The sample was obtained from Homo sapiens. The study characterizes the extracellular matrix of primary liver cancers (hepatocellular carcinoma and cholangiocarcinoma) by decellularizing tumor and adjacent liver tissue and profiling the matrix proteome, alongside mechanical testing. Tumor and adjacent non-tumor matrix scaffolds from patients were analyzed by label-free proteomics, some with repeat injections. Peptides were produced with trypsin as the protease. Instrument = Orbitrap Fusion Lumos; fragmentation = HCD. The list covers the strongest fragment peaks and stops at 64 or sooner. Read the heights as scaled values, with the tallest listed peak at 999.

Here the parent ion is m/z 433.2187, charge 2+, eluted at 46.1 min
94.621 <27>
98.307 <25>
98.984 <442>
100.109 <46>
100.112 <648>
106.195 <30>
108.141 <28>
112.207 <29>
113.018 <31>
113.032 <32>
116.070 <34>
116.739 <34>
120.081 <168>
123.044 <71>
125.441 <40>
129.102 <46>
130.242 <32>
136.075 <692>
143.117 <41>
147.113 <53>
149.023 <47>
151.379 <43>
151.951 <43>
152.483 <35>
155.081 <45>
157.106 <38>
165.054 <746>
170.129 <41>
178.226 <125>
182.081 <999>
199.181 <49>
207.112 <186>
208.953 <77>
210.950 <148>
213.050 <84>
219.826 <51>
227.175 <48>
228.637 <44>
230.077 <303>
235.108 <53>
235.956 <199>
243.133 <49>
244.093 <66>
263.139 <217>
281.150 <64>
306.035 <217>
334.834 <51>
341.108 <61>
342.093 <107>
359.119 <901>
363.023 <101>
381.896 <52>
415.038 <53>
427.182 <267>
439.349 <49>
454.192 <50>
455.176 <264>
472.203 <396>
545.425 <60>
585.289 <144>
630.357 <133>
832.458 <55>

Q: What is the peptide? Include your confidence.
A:
* DNELLVY, very strong

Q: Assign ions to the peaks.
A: imm. Y = 136.075 | y1 = 182.081 | LL-CO internal = 199.181 | b2-NH3 = 213.050 | LL internal = 227.175 | b2 = 230.077 | EL internal = 243.133 | NE internal = 244.093 | y2-H2O = 263.139 | y2 = 281.150 | b3-H2O = 341.108 | b3-NH3 = 342.093 | b3 = 359.119 | b4-H2O = 454.192 | b4-NH3 = 455.176 | b4 = 472.203 | b5 = 585.289